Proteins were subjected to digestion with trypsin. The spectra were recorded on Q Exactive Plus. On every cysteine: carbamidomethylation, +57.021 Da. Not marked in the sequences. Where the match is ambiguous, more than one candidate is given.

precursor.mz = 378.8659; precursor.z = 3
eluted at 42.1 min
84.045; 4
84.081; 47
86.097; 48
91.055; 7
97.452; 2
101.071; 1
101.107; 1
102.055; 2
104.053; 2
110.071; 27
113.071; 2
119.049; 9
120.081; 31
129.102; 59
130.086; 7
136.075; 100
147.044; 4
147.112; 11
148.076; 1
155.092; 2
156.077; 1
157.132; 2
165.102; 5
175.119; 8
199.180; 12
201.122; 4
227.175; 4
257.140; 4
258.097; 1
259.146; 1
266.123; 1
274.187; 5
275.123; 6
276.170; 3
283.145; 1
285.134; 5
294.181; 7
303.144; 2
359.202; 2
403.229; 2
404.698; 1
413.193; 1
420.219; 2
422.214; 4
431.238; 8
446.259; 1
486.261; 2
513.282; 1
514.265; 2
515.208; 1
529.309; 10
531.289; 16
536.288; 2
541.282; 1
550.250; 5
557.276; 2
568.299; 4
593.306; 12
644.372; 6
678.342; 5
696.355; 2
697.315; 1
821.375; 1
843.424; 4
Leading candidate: YKFQHHFK
Match probability: 99%
Lower-ranked matches: none found
Formula: C56H75N15O11
Calculated mass: 1133.5770 Da
Matched intensity: 61%
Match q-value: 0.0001
Neutral mass: 1133.576 Da
Stretches of unproven order: none
Peak labels: 136.075 is imm. Y; 129.102 is y(1)-H2O; 84.081 is imm. K-NH3; 120.081 is imm. F; 110.071 is imm. H; 147.112 is y(1); 431.238 is y(3); 294.181 is y(2); 130.086 is y(1)-NH3; 550.250 is internal FQHH; 422.214 is y(6)^2; 568.299 is y(4); 84.045 is imm. Q-NH3; 843.424 is y(6); 276.170 is y(2)-H2O; 486.261 is y(7)^2; 696.355 is y(5); 101.071 is imm. Q; 101.107 is imm. K; 413.193 is internal FQH